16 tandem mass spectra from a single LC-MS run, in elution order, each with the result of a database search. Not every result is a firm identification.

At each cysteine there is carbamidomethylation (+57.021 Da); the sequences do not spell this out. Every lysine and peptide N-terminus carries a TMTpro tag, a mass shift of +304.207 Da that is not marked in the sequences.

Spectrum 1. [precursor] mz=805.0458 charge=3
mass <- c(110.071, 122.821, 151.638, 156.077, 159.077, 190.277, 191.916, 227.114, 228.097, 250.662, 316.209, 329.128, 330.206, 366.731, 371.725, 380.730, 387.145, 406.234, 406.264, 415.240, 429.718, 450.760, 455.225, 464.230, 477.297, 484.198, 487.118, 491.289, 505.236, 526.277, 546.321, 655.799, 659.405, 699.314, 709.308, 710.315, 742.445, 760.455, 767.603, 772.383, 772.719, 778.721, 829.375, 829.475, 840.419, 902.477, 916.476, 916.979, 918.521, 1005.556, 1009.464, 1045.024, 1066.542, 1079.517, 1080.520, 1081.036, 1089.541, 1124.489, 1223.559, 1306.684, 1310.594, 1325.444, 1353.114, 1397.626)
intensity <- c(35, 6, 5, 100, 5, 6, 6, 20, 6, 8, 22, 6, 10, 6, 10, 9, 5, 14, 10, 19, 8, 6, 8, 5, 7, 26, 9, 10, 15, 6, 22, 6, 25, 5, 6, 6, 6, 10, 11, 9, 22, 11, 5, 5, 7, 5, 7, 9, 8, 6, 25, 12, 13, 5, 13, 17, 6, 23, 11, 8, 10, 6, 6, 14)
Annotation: y1 156.08 | y2 227.11 | y3 387.15 | y4 484.20 | y6 709.31 | y9 1009.46 | y9(2+) 505.24 | y10 1124.49 | y11 1223.56 | y12 1310.59 | y12(2+) 655.80 | y13 1397.63 | y13(2+) 699.31 | b1 406.26 | b2 477.30 | b3-H3PO4 546.32 | b4-H3PO4 659.41 | b5-H3PO4 760.46 | b5-H2O 840.42 | b7-H3PO4 918.52 | b8-H3PO4 1005.56 | b11-H3PO4 1306.68 | b16-H3PO4(2+) 916.48 | b18-H3PO4(2+) 1045.02 | parent-H3PO4(3+) 772.38 | internal SA 159.08 | internal PCA 329.13 | imm(H) 110.07 | parent-H3PO4(3+) iso1 772.72 | b16-H3PO4(2+) iso1 916.98
Shortlist:
1) TAS[Phospho]LTSASSVDGSRPQPCAH 0.98
Elemental formula: C89[13C]7H159N28[15N]2O38PS; Theoretical neutral mass: 2412.1065 Da; Share of listed intensity explained: 62%; Bonds covered: 12 of 19; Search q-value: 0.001; Neutral mass: 2412.116 Da

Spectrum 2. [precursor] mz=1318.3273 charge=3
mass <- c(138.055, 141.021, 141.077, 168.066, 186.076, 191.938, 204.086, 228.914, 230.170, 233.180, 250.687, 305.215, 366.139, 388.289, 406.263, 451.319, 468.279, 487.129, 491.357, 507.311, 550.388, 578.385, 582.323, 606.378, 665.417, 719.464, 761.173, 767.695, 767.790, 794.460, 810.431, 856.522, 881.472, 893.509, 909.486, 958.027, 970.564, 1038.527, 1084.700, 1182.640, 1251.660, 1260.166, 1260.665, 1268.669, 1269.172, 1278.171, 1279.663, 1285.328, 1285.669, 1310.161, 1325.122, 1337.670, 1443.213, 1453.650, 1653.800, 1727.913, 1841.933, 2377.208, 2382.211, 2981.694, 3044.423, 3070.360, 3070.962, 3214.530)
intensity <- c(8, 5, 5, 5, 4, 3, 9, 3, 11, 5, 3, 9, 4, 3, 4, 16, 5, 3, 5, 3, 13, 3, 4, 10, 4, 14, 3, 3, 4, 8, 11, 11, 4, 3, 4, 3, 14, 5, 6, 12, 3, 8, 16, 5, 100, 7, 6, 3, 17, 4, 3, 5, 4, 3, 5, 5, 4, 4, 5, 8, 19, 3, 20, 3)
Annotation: y1 451.32 | y2 550.39 | y3 665.42 | y4 794.46 | y5 909.49 | y6 1038.53 | b1 406.26 | b2 507.31 | b3 606.38 | b4 719.46 | b5 856.52 | b6 970.56 | b8 1182.64 | b11(2+) 893.51 | b12(2+) 958.03 | y21-H3PO4(2+) 1443.21 | a3 578.39 | parent-H3PO4(3+) 1285.67 | intact tag 305.22
Shortlist:
1) TTVIHNPDGNKESTESS[Phospho]NTTIEDEDVK 0.20
2) TTVIHNPDGNKESTES[Phospho]SNTTIEDEDVK 0.20
3) TTVIHNPDGNKESTESSNT[Phospho]TIEDEDVK 0.15
4) TTVIHNPDGNKESTESSNTT[Phospho]IEDEDVK 0.15
The doubt is over which residue is modified.
Neutral mass: 3951.960 Da

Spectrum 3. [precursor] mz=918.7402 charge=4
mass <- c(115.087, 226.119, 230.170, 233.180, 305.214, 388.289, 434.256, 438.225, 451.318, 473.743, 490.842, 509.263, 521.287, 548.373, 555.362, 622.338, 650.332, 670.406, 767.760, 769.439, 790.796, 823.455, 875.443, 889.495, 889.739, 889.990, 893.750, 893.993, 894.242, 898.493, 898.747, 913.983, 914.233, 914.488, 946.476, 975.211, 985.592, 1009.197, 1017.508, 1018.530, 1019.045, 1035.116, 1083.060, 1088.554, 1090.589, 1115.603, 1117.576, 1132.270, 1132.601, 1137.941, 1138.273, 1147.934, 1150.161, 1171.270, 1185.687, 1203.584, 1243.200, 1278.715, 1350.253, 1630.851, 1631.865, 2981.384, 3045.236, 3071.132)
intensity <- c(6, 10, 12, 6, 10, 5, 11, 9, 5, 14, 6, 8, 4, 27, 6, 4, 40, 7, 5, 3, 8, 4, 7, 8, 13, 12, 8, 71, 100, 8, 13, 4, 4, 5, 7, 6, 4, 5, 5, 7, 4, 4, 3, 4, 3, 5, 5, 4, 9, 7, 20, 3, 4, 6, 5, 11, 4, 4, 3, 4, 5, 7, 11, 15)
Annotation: y1 451.32 | y2 548.37 | y3(2+) 490.84 | y4(2+) 555.36 | y6(2+) 670.41 | y13(3+) 823.46 | b1 434.26 | b2 521.29 | b3 650.33 | b5 875.44 | b6 946.48 | b7 1017.51 | b8 1088.55 | b9 1203.58 | b14(2+) 1018.53 | b15(2+) 1083.06 | y8-H3PO4(2+) 769.44 | y9-H3PO4(2+) 985.59 | y10-H3PO4(2+) 1035.12 | y12-H3PO4(2+) 1150.16 | y13-H3PO4(2+) 1185.69 | y14-H3PO4(2+) 1243.20 | y15-H3PO4(2+) 1278.72 | b16-H3PO4(2+) 1117.58 | a3 622.34 | parent-H3PO4(4+) 893.99 | parent-H2O(4+) 913.98 | parent-NH3(4+) 914.23 | internal PQ 226.12 | intact tag 305.21 | parent-H3PO4(4+) iso1 894.24 | parent-NH3(4+) iso1 914.49
Shortlist:
1) ESEPQAAADATEVKES[Phospho]TEEKPK with an M+1 precursor 0.98
Elemental formula: C130[13C]28H261N30[15N]8O57P; Theoretical neutral mass: 3669.9133 Da; Share of listed intensity explained: 61%; Bonds covered: 15 of 21; Neutral mass: 3670.932 Da (M+1 peak)

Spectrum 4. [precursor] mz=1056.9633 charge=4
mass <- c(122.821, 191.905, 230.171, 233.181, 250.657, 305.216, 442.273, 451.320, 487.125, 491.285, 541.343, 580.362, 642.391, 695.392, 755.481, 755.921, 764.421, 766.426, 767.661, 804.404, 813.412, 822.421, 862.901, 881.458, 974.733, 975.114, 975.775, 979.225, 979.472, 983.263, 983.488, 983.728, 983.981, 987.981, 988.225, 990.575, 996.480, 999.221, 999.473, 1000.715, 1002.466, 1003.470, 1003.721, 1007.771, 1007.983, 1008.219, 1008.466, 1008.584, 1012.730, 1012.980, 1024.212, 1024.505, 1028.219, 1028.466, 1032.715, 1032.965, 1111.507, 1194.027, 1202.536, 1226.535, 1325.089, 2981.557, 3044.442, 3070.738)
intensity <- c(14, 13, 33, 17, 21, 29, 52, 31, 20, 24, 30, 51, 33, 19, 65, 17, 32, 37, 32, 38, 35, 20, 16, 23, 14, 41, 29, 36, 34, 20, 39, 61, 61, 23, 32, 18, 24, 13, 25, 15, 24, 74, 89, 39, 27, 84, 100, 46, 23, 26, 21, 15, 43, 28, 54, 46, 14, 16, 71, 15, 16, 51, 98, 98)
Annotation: y1 451.32 | y2 580.36 | y3 695.39 | y4 766.43 | y5 881.46 | y6 996.48 | y7 1111.51 | y8 1226.54 | y12(2+) 1002.47 | y16(2+) 1202.54 | b1 442.27 | b2 541.34 | b3 642.39 | b4 755.48 | y16-NH3(2+) 1194.03 | b7-H3PO4 1008.58 | intact tag 305.22
Shortlist:
1) HVTLPSS[Phospho]PRS[Phospho]NT[Phospho]PMGDKDDDDDDDADEK 0.75
2) HVTLPS[Phospho]S[Phospho]PRSNT[Phospho]PMGDKDDDDDDDADEK 0.10
3) HVTLPS[Phospho]SPRS[Phospho]NT[Phospho]PMGDKDDDDDDDADEK 0.05
The doubt is over which residue is modified.
Neutral mass: 4223.824 Da

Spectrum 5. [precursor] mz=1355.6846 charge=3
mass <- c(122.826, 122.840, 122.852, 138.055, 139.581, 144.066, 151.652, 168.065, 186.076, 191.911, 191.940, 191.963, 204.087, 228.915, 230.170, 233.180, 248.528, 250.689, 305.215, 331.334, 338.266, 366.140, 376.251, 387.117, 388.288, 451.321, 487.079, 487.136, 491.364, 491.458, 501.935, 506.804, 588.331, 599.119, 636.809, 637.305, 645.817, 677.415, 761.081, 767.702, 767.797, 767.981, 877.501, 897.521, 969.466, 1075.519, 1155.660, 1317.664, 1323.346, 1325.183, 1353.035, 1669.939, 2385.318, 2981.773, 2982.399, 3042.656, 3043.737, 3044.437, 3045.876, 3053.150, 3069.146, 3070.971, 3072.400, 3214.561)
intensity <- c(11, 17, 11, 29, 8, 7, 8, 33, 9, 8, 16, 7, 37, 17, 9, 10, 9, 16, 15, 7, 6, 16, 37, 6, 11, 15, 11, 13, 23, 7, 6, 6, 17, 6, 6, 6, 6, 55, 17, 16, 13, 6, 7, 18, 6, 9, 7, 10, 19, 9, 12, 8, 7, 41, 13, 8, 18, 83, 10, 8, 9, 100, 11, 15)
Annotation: y1 451.32 | y3 677.42 | y5 877.50 | y11(2+) 897.52 | b1 376.25 | b3 588.33 | b7 1075.52 | intact tag 305.22
Shortlist:
1) APDQEETNT[Phospho]LVANTSNSNGLKADQAEPEK with an M+1 precursor 0.30
2) APDQEETNTLVANTS[Phospho]NSNGLKADQAEPEK with an M+1 precursor 0.15
3) APDQEETNTLVANT[Phospho]SNSN[Deamidated]GLKADQAEPEK 0.15
4) APDQEETNTLVANTSNS[Phospho]NGLKADQAEPEK with an M+1 precursor 0.15
Neutral mass: 4064.032 Da (M+1 peak)

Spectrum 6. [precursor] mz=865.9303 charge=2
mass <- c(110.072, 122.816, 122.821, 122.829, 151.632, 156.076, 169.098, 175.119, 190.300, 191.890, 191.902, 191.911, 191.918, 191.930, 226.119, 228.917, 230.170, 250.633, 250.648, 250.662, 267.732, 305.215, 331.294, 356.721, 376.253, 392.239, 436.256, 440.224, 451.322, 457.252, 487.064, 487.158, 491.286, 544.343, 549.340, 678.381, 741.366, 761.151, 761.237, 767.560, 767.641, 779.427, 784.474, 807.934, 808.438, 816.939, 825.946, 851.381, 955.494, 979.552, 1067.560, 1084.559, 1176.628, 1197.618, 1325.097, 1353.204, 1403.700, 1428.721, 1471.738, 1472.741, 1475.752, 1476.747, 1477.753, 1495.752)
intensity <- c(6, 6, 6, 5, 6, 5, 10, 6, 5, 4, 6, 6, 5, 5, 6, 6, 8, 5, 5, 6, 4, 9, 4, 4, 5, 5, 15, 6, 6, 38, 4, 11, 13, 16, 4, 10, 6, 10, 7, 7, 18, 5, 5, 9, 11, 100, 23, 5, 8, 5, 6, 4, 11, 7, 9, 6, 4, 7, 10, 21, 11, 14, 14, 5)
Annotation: y1 175.12 | y4 457.25 | b1 436.26 | b2 549.34 | b3 678.38 | b4 779.43 | b6 979.55 | y4-NH3 440.22 | y7-H3PO4 741.37 | y9-H3PO4 955.49 | y11-H3PO4 1197.62 | b8-H3PO4 1176.63 | parent-H3PO4(2+) 816.94 | intact tag 305.22
Shortlist:
1) MLETLSQS[Phospho]PQGR 0.98
Elemental formula: C63[13C]7H121N18[15N]2O26PS; Theoretical neutral mass: 1729.8395 Da; Share of listed intensity explained: 37%; Bonds covered: 7 of 11; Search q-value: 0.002; Neutral mass: 1729.846 Da

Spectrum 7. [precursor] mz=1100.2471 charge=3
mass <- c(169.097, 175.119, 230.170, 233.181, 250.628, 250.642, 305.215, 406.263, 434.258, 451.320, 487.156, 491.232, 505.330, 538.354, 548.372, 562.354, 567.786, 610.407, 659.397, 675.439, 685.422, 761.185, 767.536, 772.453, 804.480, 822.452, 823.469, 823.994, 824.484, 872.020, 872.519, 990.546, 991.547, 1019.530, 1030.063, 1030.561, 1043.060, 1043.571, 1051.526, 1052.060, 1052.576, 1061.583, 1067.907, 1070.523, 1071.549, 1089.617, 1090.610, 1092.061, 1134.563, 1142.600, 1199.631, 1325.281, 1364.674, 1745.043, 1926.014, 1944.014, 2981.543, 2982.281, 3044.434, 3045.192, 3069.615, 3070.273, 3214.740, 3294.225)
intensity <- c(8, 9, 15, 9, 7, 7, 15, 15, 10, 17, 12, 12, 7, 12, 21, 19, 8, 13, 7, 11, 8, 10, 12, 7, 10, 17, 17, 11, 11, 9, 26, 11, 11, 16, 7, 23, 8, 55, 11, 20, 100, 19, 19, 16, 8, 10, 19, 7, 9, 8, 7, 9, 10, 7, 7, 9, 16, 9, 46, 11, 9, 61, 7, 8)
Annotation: y1 451.32 | y2 548.37 | y6(2+) 659.40 | b8 1134.56 | b10 1364.67 | y6-H3PO4(2+) 610.41 | intact tag 305.22
Shortlist:
1) QVDTEEAGMVTAATASNVKAS[Phospho]PK with an M+1 precursor 0.35
2) QVDTEEAGMVTAATASN[Deamidated]VKAS[Phospho]PK 0.25
Either deamidation, or the instrument picked a heavier isotope.
Neutral mass: 3297.719 Da (M+1 peak)

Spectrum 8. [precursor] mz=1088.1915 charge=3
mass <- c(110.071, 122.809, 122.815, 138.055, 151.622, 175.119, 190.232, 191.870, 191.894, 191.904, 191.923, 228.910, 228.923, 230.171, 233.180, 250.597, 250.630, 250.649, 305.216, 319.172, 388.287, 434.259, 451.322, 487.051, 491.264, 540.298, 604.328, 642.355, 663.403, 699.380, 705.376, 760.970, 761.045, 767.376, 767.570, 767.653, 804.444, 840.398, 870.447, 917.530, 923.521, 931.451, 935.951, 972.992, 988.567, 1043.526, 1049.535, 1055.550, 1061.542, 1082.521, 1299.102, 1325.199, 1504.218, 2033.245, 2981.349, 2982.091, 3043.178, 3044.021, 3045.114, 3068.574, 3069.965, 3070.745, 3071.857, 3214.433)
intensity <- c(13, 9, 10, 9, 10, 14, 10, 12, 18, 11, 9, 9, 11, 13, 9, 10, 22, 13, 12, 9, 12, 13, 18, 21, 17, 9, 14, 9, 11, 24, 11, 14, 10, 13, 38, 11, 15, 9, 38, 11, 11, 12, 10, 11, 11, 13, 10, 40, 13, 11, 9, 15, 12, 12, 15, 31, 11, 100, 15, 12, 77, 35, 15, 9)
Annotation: y1 175.12 | y3 319.17 | y7 699.38 | b1 434.26 | b4 705.38 | b5 804.44 | b6 917.53 | b7 988.57 | imm(H) 110.07 | intact tag 305.22
Shortlist:
1) EVGDVIALS[Phospho]DISPSGAADHSQEPSPVGSR with an M+1 precursor 0.50
2) EVGDVIALSDIS[Phospho]PSGAADHSQEPSPVGSR with an M+1 precursor 0.30
3) EVGDVIALSDISPS[Phospho]GAADHSQEPSPVGSR with an M+1 precursor 0.10
The doubt is over which residue is modified.
Neutral mass: 3261.553 Da (M+1 peak)

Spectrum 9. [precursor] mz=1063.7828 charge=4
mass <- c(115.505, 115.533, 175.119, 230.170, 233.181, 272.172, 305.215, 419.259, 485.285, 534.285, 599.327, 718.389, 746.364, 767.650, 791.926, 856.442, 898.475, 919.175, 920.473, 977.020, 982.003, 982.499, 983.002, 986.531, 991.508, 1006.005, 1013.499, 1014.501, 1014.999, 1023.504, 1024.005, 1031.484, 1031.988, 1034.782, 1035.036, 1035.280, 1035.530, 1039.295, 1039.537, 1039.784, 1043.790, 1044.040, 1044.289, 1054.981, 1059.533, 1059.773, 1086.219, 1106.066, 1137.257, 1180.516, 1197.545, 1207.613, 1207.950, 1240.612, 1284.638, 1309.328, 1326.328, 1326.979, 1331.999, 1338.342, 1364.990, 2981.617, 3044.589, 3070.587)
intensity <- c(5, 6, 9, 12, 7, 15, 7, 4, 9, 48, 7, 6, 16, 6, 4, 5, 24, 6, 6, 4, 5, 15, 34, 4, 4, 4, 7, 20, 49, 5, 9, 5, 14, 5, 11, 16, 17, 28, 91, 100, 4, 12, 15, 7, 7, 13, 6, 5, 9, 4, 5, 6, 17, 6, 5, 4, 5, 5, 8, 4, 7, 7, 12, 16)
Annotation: y1 175.12 | y2 272.17 | y4 485.29 | y5 599.33 | y8 898.48 | y9 1013.50 | b1 419.26 | b2 534.29 | b4 746.36 | b8(2+) 718.39 | b9(2+) 791.93 | b10(2+) 856.44 | b11(2+) 920.47 | b12(2+) 977.02 | b16(3+) 919.18 | y11-H2O 1197.55 | intact tag 305.22
Shortlist:
1) NDPDAGKEFEQIEQLKS[Phospho]DDSN[Deamidated]GIENNVPR 0.80
Neutral mass: 4251.102 Da

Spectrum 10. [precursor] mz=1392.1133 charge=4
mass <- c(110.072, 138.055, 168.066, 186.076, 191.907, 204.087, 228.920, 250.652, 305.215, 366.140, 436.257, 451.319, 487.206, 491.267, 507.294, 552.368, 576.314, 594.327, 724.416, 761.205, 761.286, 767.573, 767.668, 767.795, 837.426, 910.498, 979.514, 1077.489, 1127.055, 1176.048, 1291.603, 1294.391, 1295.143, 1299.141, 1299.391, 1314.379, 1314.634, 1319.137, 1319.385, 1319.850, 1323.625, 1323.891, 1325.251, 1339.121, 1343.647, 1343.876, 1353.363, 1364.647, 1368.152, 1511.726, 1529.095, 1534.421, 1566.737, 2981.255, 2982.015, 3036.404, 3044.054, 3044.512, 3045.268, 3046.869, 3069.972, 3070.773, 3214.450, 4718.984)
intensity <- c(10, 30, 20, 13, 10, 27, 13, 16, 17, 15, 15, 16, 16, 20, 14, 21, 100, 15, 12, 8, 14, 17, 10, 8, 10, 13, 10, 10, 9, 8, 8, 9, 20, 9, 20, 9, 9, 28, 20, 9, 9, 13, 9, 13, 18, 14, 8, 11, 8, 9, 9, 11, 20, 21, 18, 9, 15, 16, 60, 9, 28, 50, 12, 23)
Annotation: none
Shortlist: no confident match
Neutral mass: 5564.424 Da

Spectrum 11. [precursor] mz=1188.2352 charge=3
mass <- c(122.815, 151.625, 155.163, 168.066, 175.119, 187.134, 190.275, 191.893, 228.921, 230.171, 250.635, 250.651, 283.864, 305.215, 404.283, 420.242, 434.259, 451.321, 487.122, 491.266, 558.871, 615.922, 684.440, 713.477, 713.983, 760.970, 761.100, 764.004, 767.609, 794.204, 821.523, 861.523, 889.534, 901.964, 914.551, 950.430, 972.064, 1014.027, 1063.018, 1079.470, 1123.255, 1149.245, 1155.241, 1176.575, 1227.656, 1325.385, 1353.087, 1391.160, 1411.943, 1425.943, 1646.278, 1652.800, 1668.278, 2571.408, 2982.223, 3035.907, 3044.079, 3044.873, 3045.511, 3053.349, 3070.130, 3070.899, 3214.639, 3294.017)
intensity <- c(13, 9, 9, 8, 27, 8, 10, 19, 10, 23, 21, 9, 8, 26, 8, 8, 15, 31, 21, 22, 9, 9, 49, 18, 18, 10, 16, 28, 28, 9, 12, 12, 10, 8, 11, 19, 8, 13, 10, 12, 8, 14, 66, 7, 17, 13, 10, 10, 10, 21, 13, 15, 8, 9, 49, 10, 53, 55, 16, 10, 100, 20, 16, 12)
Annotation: y1 175.12 | y6 684.44 | y7(2+) 558.87 | y10 1425.94 | y10(2+) 713.48 | y11(2+) 764.00 | y12(2+) 821.52 | y14(2+) 914.55 | y15(2+) 972.06 | b1 434.26 | b5 950.43 | b6 1079.47 | parent-H3PO4(3+) 1155.24 | intact tag 305.22 | y10(2+) iso1 713.98
Shortlist:
1) EEEEEEEES[Phospho]DDADDTPVLKPVSLLR with an M+1 precursor 0.90
Elemental formula: C135[13C]14H240N31[15N]4O62P; Theoretical neutral mass: 3560.6792 Da; Share of listed intensity explained: 29%; Bonds covered: 11 of 24; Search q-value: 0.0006; Neutral mass: 3561.684 Da (M+1 peak)

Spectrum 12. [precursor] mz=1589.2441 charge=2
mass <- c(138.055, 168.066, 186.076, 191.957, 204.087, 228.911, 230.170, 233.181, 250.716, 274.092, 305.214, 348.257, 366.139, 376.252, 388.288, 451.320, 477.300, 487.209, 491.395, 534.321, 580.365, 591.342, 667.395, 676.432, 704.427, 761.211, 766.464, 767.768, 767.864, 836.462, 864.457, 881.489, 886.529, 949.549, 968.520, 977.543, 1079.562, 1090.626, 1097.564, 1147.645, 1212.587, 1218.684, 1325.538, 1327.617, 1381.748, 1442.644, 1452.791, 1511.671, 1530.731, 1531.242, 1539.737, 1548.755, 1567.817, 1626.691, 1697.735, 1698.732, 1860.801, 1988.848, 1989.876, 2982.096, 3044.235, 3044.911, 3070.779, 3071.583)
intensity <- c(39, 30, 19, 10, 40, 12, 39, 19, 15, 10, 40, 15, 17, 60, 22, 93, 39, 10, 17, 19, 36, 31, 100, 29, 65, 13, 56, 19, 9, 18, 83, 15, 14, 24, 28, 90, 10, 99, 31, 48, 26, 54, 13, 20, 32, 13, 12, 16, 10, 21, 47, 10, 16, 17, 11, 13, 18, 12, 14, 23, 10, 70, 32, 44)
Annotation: y1 451.32 | y2 580.37 | y3 667.40 | y4 766.46 | y5 881.49 | y6 968.52 | y7 1097.56 | y8 1212.59 | y9 1327.62 | y10 1442.64 | b1 376.25 | b2 477.30 | b3 534.32 | b4 591.34 | b5 704.43 | b6 864.46 | b7 977.54 | b8 1090.63 | b9 1147.65 | b10 1218.68 | b11 1381.75 | b12 1452.79 | b13 1567.82 | y7-H2O 1079.56 | y11-H3PO4 1511.67 | y12-H3PO4 1626.69 | y13-H3PO4 1697.74 | y14-H3PO4 1860.80 | y16-H3PO4 1988.85 | a1 348.26 | a5 676.43 | a6 836.46 | a7 949.55 | parent-H3PO4(2+) 1539.74 | intact tag 305.21 | y13-H3PO4 iso1 1698.73
Shortlist:
1) ATGGLCLLGAYADS[Phospho]DDDESDVSEK with an M+1 precursor 0.99
Elemental formula: C117[13C]14H209N28[15N]4O54PS; Theoretical neutral mass: 3175.4401 Da; Share of listed intensity explained: 69%; Bonds covered: 23 of 23; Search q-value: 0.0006; Neutral mass: 3176.474 Da (M+1 peak)

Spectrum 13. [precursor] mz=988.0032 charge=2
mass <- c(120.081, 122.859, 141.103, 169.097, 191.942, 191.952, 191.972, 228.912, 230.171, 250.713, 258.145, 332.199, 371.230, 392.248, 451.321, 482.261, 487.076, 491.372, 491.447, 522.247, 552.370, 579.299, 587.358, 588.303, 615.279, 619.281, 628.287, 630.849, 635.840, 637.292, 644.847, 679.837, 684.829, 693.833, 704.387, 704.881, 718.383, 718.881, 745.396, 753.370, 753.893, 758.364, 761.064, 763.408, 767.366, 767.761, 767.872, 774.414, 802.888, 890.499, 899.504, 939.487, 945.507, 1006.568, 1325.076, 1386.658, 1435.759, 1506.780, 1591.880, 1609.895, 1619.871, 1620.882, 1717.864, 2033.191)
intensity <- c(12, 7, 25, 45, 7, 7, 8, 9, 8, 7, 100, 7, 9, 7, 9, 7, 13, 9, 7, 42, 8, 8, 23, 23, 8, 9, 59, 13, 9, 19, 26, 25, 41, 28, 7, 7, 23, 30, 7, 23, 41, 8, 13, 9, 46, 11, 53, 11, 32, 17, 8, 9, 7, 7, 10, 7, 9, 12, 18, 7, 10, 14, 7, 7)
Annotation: y3 258.15 | y4 371.23 | b9(2+) 637.29 | b10 1386.66 | b10(2+) 693.83 | b11(2+) 767.37 | b12(2+) 802.89 | b13 1717.86 | b3-H2O 587.36 | b7-H3PO4 945.51 | b9-H3PO4(2+) 588.30 | b9-H2O(2+) 628.29 | b10-H3PO4(2+) 644.85 | b10-H2O(2+) 684.83 | b11-H3PO4 1435.76 | b11-H3PO4(2+) 718.38 | b11-H2O(2+) 758.36 | b12-H3PO4 1506.78 | b12-H3PO4(2+) 753.89 | b13-H3PO4 1619.87 | internal PA-CO 141.10 | internal PA 169.10 | internal LFA 332.20 | imm(F) 120.08 | b11-H3PO4(2+) iso1 718.88 | b11(2+) iso1 767.87 | b13-H3PO4 iso1 1620.88
Shortlist:
1) RGSGS[Phospho]VDETLFALPAA 0.45
2) RGS[Phospho]GSVDETLFALPAA 0.25
3) RGSGSVDET[Phospho]LFALPAA 0.20
The doubt is over which residue is modified.
Neutral mass: 1973.992 Da

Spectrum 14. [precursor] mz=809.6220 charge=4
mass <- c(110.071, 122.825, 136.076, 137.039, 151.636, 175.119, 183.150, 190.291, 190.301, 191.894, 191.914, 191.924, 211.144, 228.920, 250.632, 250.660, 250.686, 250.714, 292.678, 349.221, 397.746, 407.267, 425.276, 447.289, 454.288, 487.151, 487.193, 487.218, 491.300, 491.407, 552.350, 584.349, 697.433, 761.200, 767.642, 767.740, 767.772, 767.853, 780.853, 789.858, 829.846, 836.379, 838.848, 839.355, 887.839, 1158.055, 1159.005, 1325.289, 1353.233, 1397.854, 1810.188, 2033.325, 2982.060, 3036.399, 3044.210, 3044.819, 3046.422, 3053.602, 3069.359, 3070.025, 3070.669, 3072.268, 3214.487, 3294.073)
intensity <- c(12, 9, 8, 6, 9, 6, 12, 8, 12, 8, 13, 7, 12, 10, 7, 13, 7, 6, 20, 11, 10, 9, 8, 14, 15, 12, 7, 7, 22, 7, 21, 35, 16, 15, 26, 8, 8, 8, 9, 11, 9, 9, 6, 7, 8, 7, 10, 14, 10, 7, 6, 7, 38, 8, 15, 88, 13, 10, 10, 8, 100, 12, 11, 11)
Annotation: y1 175.12 | b2 447.29 | b3 584.35 | b3(2+) 292.68 | b4 697.43 | b4(2+) 349.22 | b5(2+) 397.75 | b6(2+) 454.29 | y15-H3PO4(2+) 887.84 | b8-H2O(2+) 552.35 | imm(H) 110.07
Shortlist:
1) AAHLPLLTIEPPSDS[Phospho]SVDLS[Phospho]DRS[Phospho]DR 0.10
2) AAHLPLLTIEPPS[Phospho]DSSVDLS[Phospho]DRS[Phospho]DR 0.10
3) AAHLPLLTIEPPSDSS[Phospho]VDLS[Phospho]DRS[Phospho]DR 0.05
4) AAHLPLLT[Phospho]IEPPSDSSVDLS[Phospho]DRS[Phospho]DR 0.05
The doubt is over which residue is modified.
Neutral mass: 3234.459 Da

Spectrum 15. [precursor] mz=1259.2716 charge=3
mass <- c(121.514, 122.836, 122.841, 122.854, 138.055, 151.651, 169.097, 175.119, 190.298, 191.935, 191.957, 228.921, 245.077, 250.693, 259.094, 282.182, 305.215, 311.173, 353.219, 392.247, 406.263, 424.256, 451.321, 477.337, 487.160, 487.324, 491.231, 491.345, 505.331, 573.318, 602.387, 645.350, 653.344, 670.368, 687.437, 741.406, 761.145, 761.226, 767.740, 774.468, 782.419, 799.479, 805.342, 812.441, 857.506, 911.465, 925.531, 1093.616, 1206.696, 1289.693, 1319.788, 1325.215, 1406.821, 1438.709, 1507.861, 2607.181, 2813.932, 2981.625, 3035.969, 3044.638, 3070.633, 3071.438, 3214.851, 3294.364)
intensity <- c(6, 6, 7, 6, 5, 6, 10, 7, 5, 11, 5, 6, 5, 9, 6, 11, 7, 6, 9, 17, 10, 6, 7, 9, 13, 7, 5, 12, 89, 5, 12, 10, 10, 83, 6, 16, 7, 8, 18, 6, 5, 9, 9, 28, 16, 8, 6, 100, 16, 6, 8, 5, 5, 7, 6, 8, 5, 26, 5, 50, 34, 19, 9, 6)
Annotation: y1 175.12 | y5 573.32 | y6 670.37 | y7 741.41 | y8 812.44 | y9 925.53 | y11 1093.62 | y12 1206.70 | y13 1319.79 | y14 1406.82 | y15 1507.86 | b1 392.25 | b2 505.33 | b3 602.39 | y6-NH3 653.34 | b2-H2O 487.32 | b11-H3PO4 1438.71 | a2 477.34 | internal PA 169.10 | internal ED 245.08 | internal EE 259.09 | internal LPA 282.18 | internal PAIA 353.22 | internal PAIAA 424.26 | intact tag 305.22
Shortlist:
1) SLPPPGS[Phospho]EEEEEEEDETTSLLPAIAAPPPGFR 0.90
Elemental formula: C156[13C]7H253N36[15N]2O62P; Theoretical neutral mass: 3774.7726 Da; Share of listed intensity explained: 55%; Bonds covered: 14 of 31; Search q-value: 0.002; Neutral mass: 3774.793 Da

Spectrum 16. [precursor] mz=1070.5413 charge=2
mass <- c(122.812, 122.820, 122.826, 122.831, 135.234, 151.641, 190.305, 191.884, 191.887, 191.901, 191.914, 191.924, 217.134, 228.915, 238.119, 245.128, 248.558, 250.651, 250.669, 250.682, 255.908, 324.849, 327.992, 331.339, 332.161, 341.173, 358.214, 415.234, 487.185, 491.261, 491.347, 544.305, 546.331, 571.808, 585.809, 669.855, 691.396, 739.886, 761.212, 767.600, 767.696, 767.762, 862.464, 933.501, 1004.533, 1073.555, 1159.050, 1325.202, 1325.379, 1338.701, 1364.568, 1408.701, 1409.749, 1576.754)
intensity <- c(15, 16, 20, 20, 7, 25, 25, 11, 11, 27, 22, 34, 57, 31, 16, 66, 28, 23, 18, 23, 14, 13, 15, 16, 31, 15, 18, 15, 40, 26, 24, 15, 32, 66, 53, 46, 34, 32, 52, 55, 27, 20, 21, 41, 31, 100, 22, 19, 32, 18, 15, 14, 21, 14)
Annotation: y5 546.33 | b4 691.40 | b7 862.46 | b8 933.50 | b9 1004.53 | b10-H3PO4 1073.56 | b13-H3PO4 1338.70 | b14-H3PO4 1409.75 | internal SPF 332.16 | internal PFL 358.21 | internal PFLG 415.23
Shortlist:
1) ESGLGGGAAS[Phospho]PPAASPFLGL 0.90
Elemental formula: C86[13C]7H148N21[15N]2O32P; Theoretical neutral mass: 2139.0574 Da; Share of listed intensity explained: 24%; Bonds covered: 5 of 19; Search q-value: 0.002; Neutral mass: 2139.068 Da

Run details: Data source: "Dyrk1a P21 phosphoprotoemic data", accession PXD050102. Sample organism: Mus musculus. Recorded for this sample: material: whole brain; time: postnatal day 21; extract: phosphopeptide immunoaffinity enrichment. Digestion was done with trypsin. The spectra come from Orbitrap Fusion, and fragmentation was by HCD.